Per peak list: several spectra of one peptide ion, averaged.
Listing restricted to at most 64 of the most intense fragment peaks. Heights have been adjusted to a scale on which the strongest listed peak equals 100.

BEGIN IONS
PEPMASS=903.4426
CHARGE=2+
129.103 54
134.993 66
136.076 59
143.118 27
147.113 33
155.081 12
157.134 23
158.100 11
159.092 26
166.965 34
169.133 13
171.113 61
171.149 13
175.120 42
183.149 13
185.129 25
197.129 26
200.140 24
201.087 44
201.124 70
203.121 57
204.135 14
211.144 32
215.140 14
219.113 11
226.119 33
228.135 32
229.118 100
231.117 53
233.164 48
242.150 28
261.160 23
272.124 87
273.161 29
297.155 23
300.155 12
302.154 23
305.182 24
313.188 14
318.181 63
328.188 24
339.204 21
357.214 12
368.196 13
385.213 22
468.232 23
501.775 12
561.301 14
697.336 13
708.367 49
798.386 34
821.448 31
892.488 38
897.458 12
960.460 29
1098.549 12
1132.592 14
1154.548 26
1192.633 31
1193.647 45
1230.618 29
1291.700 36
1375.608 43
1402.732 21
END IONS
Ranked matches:
- VAFIDTDFVTTQAFCK: almost certain
Modified residues: none
Bonds covered: 8 of 15
Protein: Trifunctional NAD biosynthesis/regulator protein NadR (nadR, P27278)
Location: 305-320
Species: Escherichia coli
Residues whose order the peaks leave open: V1-A2, D5-F8, T11-Q12, A13-C15
Annotated peaks:
- y_1-H2O, 129.103
- a_2, 143.118
- y_1, 147.113
- b_2, 171.113
- b_3, 318.181
- y_4, 468.232
- y_6, 697.336
- y_7, 798.386
- y_8, 897.458
- y_12, 1375.608

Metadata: Sample organism: Escherichia coli. Peptide fragmentation: HCD.